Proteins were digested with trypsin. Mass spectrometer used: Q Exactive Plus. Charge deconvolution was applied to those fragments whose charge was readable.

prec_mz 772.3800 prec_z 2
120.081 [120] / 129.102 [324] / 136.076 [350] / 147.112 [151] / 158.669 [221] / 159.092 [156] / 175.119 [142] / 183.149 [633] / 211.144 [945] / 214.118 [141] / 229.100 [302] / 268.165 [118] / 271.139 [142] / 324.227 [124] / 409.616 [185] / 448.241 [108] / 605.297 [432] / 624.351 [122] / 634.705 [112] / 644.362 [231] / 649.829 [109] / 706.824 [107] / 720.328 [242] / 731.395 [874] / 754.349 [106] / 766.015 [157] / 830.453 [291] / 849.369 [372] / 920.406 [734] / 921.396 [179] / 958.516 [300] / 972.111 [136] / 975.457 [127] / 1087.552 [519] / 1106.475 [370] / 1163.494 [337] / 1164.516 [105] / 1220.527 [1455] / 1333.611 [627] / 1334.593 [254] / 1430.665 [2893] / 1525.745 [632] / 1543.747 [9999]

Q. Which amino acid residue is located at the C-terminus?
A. Arginine (R)

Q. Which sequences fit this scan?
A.
- LPLGGWAEDGQSASR (0.99)

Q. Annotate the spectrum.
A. 159.09 -> Imm-W | 175.12 -> y1 | 183.15 -> a2 | 211.14 -> b2 | 268.17 -> internal PLG | 324.23 -> b3 | 605.30 -> y6 | 624.35 -> b6 | 706.82 -> y14-H2O²⁺ | 720.33 -> y7 | 849.37 -> y8 | 920.41 -> y9 | 1106.48 -> y10 | 1163.49 -> y11 | 1220.53 -> y12 | 1333.61 -> y13 | 1430.67 -> y14 | 1543.75 -> precursor

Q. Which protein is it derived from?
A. Autophagy-related protein 9A (ATG9A, Q7Z3C6), residues 804 to 818.

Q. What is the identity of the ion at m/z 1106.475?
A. m/z 1106.475 is identified as y10, representing the last 10 residues (WAEDGQSASR), charge 1+.